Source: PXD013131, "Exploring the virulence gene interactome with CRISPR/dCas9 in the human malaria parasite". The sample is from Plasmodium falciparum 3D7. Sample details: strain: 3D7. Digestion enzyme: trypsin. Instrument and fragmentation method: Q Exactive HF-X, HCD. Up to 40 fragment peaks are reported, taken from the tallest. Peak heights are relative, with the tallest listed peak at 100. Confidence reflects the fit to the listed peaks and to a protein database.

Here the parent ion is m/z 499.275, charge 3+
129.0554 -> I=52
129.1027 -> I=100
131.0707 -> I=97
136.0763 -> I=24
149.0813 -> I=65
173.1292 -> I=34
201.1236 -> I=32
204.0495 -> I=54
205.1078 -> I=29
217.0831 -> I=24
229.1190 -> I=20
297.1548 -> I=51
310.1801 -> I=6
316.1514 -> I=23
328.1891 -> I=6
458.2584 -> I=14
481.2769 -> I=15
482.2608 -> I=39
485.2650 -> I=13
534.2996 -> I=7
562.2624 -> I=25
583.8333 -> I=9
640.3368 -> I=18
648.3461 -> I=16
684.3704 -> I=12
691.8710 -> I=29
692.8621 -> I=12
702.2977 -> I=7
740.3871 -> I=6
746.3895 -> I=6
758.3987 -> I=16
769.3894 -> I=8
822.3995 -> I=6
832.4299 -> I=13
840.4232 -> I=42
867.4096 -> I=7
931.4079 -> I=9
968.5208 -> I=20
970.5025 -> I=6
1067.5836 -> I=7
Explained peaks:
* 640.3368 = y(5)
* 769.3894 = y(6) +E
* 840.4232 = y(7) +A
* 968.5208 = y(8) +K
* 1067.5836 = y(9) +V
* 534.2996 = y(9)++
* 583.8333 = y(10)++ +V
* 648.3461 = y(11)++ +E
* 691.8710 = y(12)++ +S
* 201.1236 = b(2) +LS
* 129.1027 = y(1)-H2O
* 822.3995 = y(7)-H2O
* 173.1292 = a(2)
* 310.1801 = internal EVV-H2O
* 316.1514 = internal SEV
* 328.1891 = internal EVV
Best match: LSEVVKAEVQHEK, firm
Modified residues: none
Molecular formula: C65H110N18O22
Monoisotopic mass: 1494.8042 Da
Share of listed intensity explained: 37%
Backbone bonds with an ion: 8 of 12
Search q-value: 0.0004